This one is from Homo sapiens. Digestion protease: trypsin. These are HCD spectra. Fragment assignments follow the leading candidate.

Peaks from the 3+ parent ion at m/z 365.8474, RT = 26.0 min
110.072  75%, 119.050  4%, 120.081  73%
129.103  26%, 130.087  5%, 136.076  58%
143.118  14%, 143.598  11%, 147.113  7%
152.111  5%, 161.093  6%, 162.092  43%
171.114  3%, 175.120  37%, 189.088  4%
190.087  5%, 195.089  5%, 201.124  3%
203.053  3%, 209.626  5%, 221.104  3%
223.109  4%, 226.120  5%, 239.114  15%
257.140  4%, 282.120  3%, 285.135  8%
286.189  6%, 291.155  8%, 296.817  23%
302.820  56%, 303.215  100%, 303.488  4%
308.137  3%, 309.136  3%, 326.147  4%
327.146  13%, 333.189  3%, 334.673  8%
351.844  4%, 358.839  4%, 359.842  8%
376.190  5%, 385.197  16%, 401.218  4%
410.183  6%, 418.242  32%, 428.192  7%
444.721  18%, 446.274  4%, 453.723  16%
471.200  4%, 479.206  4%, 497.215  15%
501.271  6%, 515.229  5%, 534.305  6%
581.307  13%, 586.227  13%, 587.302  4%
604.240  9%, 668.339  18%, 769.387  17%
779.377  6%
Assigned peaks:
110.072 → Imm-H
120.081 → Imm-F
136.076 → Imm-Y
143.598 → y2-NH3++
152.111 → y2++
161.093 → int. TS-CO
162.092 → a1+
175.120 → y1+
189.088 → int. TS
190.087 → b1+
209.626 → y3++
221.104 → int. HT-H2O
239.114 → int. HT
286.189 → y2-NH3+
291.155 → y4++
302.820 → y7+++
303.215 → y2+
308.137 → int. HTS-H2O
309.136 → b2-H2O+
326.147 → int. HTS
327.146 → b2+
334.673 → y5++
359.842 → precursor-H2O+++
376.190 → y6-H2O++
385.197 → y6++
401.218 → y3-NH3+
410.183 → b3-H2O+
418.242 → y3+
428.192 → b3+
444.721 → y7-H2O++
453.723 → y7++
497.215 → b4-H2O+
515.229 → b4+
581.307 → y4+
668.339 → y5+
769.387 → y6+
Peptide call: (+42.01)-FHTSYDKR
Reliability: firm, 99%
Chemical formula: C49H70N14O15
Theoretical neutral mass: 1094.5145 Da
Mass error: +5.3 ppm
Matched intensity: 79%
Species: Homo sapiens
Stretches of unproven order: none